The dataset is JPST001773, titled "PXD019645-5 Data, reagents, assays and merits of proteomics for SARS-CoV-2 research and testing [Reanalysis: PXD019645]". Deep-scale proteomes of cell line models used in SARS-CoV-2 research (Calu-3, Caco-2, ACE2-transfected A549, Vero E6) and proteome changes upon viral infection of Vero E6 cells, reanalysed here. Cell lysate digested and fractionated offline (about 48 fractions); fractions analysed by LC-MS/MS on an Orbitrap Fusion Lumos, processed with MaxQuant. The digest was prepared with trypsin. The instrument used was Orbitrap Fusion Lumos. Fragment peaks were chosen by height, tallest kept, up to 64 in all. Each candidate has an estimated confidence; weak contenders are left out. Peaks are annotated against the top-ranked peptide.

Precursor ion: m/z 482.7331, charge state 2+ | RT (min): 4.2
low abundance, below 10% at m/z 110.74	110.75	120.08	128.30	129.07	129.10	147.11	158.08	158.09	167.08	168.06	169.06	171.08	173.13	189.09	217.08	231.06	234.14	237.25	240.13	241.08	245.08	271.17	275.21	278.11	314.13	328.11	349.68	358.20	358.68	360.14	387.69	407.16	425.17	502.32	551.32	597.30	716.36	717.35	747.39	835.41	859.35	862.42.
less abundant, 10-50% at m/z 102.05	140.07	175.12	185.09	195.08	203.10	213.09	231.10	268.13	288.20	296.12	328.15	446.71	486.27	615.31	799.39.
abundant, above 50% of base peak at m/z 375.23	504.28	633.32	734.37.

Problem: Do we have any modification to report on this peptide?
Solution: No.

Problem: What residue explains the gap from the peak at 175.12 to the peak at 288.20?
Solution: The peaks are 113.08 apart, matching leucine or isoleucine (L/I) with residue mass 113.08.

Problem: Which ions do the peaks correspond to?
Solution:
m/z 504.28: y(4)
m/z 734.37: y(6)
m/z 375.23: y(3)
m/z 175.12: y(1)
m/z 203.10: a(2)
m/z 213.09: b(2)-H2O
m/z 231.10: b(2)
m/z 102.05: a(1)
m/z 486.27: y(4)-H2O
m/z 288.20: y(2)
m/z 835.41: y(7)
m/z 716.36: y(6)-H2O
m/z 358.68: y(6)-H2O²⁺
m/z 271.17: y(2)-NH3
m/z 217.08: internal ES
m/z 158.09: y(1)-NH3
m/z 360.14: b(3)
m/z 358.20: y(3)-NH3
m/z 717.35: y(6)-NH3
m/z 189.09: internal ES-CO

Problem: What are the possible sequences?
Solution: ETETESLR (confidence 99%)

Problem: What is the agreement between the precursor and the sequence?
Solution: The theoretical m/z is 482.7327, which gives an error of +0.8 ppm.

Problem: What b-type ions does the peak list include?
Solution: b2 and b3.